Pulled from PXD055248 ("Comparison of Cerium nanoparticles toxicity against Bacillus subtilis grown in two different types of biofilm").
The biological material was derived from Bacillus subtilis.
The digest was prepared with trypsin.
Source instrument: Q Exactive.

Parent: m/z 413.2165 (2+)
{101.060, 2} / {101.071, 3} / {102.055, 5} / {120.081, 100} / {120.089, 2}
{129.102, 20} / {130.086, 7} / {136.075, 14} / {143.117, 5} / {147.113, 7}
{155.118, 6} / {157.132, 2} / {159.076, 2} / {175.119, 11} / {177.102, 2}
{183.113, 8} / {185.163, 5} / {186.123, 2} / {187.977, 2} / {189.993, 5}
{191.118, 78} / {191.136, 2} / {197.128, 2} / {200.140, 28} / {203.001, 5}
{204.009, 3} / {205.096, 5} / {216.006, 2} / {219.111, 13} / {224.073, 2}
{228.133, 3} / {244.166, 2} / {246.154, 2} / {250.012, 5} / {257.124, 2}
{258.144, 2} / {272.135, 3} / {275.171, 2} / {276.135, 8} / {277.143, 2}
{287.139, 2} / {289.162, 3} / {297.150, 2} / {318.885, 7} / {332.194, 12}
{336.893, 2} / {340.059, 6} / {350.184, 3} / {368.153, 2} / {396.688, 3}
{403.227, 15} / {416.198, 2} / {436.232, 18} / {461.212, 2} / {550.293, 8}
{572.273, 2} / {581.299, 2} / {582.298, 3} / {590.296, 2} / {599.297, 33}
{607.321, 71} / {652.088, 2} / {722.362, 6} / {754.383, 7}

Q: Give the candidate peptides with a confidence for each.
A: AFGFAGQK (confidence 99%)

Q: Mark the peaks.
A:
101.071 → Q immonium
120.081 → F immonium
129.102 → y1-18
130.086 → y1-17
147.113 → y1
177.102 → int(FG-28)
191.118 → a2
205.096 → int(FG)
219.111 → b2
257.124 → int(AGQ)
258.144 → y2-17
275.171 → y2
276.135 → b3
332.194 → y3
403.227 → y4
550.293 → y5
590.296 → y6-17
607.321 → y6
754.383 → y7

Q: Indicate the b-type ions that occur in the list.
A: b2 and b3.

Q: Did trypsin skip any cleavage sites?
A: There are none.

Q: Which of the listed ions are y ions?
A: y1, y2, y3, y4, y5, y6 and y7.

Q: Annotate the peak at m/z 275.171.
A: m/z 275.171 is assigned as y2, that is, the last 2 residues (QK), charge 1+.